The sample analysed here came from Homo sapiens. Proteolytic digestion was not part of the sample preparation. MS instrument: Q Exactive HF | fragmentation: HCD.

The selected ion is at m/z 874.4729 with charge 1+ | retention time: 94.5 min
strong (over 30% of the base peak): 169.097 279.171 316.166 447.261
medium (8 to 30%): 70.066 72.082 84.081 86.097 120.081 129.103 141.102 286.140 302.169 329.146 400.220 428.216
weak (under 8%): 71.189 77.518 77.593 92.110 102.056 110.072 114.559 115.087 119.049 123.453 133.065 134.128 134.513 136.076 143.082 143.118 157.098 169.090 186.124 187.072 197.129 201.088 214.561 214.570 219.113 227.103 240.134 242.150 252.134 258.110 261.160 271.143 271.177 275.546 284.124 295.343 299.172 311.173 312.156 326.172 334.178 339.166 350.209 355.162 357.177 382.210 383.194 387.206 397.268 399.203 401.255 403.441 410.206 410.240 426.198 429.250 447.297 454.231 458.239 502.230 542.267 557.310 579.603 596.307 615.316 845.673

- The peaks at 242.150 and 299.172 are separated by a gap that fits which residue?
  Observed difference: 57.022. Matching residue: glycine (G). Residue mass: 57.021.

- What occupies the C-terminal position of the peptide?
  Leucine or isoleucine (L/I).

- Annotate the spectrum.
  279.171 -> y2, 350.209 -> y3, 447.261 -> y4, 143.082 -> b2, 242.150 -> b3, 299.172 -> b4, 428.216 -> b5, 596.307 -> b7, 261.160 -> y2-H2O, 429.250 -> y4-H2O, 615.316 -> y6-H2O, 410.206 -> b5-H2O, 115.087 -> a2, 271.177 -> a4, 400.220 -> a5, 129.103 -> internal-VG-CO, 141.102 -> internal-PA-CO, 157.098 -> internal-VG, 169.097 -> internal-PA, 187.072 -> internal-GE, 219.113 -> internal-AF, 227.103 -> internal-EP, 284.124 -> internal-GEP, 286.140 -> internal-VGE, 316.166 -> internal-PAF, 355.162 -> internal-GEPA, 357.177 -> internal-AVGE, 383.194 -> internal-VGEP, 70.066 -> P immonium, 72.082 -> V immonium, 86.097 -> L/I immonium, 102.056 -> E immonium, 120.081 -> F immonium

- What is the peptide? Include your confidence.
    AAVGEPAFL | 0.99